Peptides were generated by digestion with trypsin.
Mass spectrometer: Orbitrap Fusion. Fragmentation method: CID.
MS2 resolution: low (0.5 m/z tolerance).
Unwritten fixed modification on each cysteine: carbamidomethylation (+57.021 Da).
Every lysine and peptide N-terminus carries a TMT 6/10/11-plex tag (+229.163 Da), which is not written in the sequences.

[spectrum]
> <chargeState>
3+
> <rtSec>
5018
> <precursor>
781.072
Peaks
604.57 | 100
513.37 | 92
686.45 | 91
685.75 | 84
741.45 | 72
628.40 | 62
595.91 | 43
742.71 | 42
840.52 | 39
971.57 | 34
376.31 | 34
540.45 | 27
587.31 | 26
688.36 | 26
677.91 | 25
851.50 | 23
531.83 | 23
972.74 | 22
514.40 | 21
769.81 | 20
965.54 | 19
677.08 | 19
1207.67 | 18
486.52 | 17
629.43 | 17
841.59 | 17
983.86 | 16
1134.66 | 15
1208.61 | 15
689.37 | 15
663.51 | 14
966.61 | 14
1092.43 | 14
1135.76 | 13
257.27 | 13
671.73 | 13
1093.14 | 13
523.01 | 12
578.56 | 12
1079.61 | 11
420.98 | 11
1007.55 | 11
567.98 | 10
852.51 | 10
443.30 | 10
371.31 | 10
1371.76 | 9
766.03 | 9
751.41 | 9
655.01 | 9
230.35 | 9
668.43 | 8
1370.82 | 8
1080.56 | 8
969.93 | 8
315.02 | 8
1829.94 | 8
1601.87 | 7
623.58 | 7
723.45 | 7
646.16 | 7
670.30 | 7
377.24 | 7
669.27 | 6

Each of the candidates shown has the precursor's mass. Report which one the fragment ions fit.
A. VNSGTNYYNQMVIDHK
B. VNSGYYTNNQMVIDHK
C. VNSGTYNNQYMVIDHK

It is C, VNSGTYNNQYMVIDHK. b and y ion matches: 17 for A, 15 for B and 22 for C.

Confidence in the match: very strong
Peak labels: 257.27 -> y2++; 315.02 -> y3++; 371.31 -> y4++; 376.31 -> y1; 377.24 -> y1 isotope; 420.98 -> y5++; 443.30 -> b2; 486.52 -> y6++; 513.37 -> y2; 514.40 -> y2 isotope; 540.45 -> b8++; 567.98 -> y7++; 587.31 -> b4; 604.57 -> b9++; 623.58 -> y8-NH3++; 628.40 -> y3; 629.43 -> y3 isotope; 670.30 -> b5-H2O; 671.73 -> y15+++; 677.08 -> b10-H2O++; 685.75 -> b10++; 688.36 -> b5; 689.37 -> b5 isotope; 723.45 -> y4-H2O; 741.45 -> y4; 742.71 -> b11-H2O++; 751.41 -> b11++; 840.52 -> y5; 841.59 -> y5 isotope; 851.50 -> b6; 852.51 -> b6 isotope; 965.54 -> b7; 966.61 -> b7 isotope; 971.57 -> y6; 972.74 -> y6 isotope; 983.86 -> b15++; 1079.61 -> b8; 1080.56 -> b8 isotope; 1134.66 -> y7; 1135.76 -> y7 isotope; 1207.67 -> b9; 1208.61 -> b9 isotope; 1370.82 -> b10